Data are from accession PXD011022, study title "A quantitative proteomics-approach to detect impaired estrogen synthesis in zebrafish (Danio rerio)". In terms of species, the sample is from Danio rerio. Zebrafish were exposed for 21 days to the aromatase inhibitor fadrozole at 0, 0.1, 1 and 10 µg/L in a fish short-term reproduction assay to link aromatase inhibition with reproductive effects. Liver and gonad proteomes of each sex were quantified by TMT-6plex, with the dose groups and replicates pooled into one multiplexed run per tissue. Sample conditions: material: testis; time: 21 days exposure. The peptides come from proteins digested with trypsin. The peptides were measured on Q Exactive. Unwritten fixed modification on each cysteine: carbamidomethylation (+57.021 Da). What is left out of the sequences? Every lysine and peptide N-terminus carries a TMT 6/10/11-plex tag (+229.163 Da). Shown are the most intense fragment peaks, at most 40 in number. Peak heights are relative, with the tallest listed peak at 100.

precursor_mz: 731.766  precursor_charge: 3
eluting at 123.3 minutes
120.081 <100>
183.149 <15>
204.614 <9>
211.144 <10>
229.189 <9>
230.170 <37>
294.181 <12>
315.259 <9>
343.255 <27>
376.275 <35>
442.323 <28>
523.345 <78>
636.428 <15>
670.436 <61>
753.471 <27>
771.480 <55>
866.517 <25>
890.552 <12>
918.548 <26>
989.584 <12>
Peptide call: LVLDTFAQPLTELFK - 99%
Modified residues: only the fixed ones
Monoisotopic mass: 2192.2862 Da
Bonds covered: 10 of 14
Order not fixed by the main ion series: L3-D4, Q8-L10, T11-E12
Annotation:
120.081 → immonium F
183.149 → int. PL-CO
211.144 → int. PL
230.170 → intact tag
315.259 → a1
343.255 → b1
376.275 → y1
442.323 → b2
523.345 → y2
636.428 → y3
670.436 → b4
753.471 → b5-H2O
771.480 → b5
866.517 → y5
890.552 → a6
918.548 → b6
989.584 → b7